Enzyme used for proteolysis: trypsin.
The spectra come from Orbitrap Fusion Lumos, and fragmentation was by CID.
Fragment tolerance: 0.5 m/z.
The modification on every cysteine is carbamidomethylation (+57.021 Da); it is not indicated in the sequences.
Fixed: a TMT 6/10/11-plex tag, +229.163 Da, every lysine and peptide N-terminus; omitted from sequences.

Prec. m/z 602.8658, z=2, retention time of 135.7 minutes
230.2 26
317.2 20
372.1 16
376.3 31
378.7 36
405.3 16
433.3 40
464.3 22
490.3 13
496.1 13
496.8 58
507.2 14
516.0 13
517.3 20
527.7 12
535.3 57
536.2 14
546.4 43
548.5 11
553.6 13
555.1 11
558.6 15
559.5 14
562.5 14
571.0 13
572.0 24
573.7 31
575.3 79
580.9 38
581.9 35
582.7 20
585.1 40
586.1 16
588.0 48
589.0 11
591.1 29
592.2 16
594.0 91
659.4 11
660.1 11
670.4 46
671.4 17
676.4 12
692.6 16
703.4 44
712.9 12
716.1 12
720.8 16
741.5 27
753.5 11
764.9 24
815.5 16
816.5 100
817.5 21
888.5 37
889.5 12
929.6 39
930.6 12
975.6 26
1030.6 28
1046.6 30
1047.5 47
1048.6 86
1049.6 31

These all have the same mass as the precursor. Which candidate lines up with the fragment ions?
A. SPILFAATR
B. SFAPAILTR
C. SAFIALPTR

Option B.

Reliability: near certain, 99%
What each peak is: 670.4 -> y6, 741.5 -> y7, 888.5 -> y8, 317.2 -> b1, 464.3 -> b2, 535.3 -> b3, 703.4 -> b5, 816.5 -> b6, 929.6 -> b7, 1030.6 -> b8, 517.3 -> b3-H2O, 507.2 -> a3, 594.0 -> prec-H2O 2+, 536.2 -> b3 M+1, 671.4 -> y6 M+1, 817.5 -> b6 M+1, 889.5 -> y8 M+1, 930.6 -> b7 M+1